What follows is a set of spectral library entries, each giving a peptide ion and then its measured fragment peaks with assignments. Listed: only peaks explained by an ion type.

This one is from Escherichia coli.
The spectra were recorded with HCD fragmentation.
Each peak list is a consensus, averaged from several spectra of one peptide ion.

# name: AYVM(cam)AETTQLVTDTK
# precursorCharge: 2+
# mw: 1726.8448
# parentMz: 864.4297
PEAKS
101.0710=18 immonium Q
101.1074=4 immonium K
129.1020=62 y1-H2O
130.0860=33 y1-NH3
136.0754=69 immonium Y
147.1124=46 y1
207.1124=66 a2
230.1493=23 y2-H2O
235.1072=56 b2
248.1597=100 y2
313.1502=4 internal-TTQ-H2O
331.1603=6 internal-TTQ
334.1749=6 b3
345.1758=7 y3-H2O
363.1858=19 y3
444.2441=7 y8-H2O++
446.2234=11 y4-H2O
464.2339=49 y4
545.2917=4 y5-H2O
563.3038=17 y5
676.3851=10 y6
905.4945=7 y8
1006.5406=14 y9
1206.6122=6 y11
Est. probability: 0.98

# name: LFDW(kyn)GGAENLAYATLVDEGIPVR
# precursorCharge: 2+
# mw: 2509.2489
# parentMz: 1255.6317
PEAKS
233.1660=24 a2
261.1593=21 b2
371.2408=100 y3
541.3445=26 y5
670.3858=44 y6
785.4144=62 y7
884.4814=53 y8
997.5628=31 y9
1098.6051=50 y10
1169.6476=83 y11
1332.7104=82 y12
1403.7524=78 y13
1516.8385=23 y14
1630.8665=25 y15
Est. probability: 0.99

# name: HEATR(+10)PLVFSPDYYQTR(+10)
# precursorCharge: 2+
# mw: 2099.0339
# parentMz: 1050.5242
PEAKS
101.0710=9 immonium Q
110.0711=100 immonium H
120.0805=14 immonium F
136.0753=37 immonium Y
183.1489=8 internal-PL-CO
185.0918=6 internal-SP
185.1266=48 y1
211.1440=3 internal-PL
239.1131=29 a2
249.0976=17 b2-H2O
267.1078=68 b2
286.1738=13 y2
320.1344=29 b3-H2O
334.1762=6 internal-VFS
338.1454=12 b3
339.2010=10 internal-ATR(+10)
414.2320=7 y3
421.1821=8 b4-H2O
559.2726=3 y4-H2O
574.8081=7 b10++
577.2978=8 y4
587.2794=16 b5-H2O
605.3002=20 b5
740.3551=3 y5
762.3889=7 b13++
797.4188=3 b7-H2O
837.3737=4 y6-H2O
881.9591=3 y14++
886.5128=7 a8
914.5117=11 b8
917.4817=24 y15++
1033.5925=6 a9
1061.5712=7 b9
1120.6039=4 a10
1130.5923=6 b10-H2O
1148.5981=8 b10
1814.9052=7 b15
Est. probability: 0.99

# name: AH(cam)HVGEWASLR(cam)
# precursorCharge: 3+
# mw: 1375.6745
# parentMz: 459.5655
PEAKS
102.0548=24 immonium E
110.0711=100 immonium H
159.0911=97 immonium W
238.1289=8 a2
266.1236=61 b2
385.1714=54 b3-H2O
403.1818=39 b3
423.1972=6 internal-HVGE
502.2510=6 b4
559.2711=4 b5
688.3107=6 b6
Est. probability: 0.90
Next best: AHH(cam)VGEWASLR(cam), probability 0.05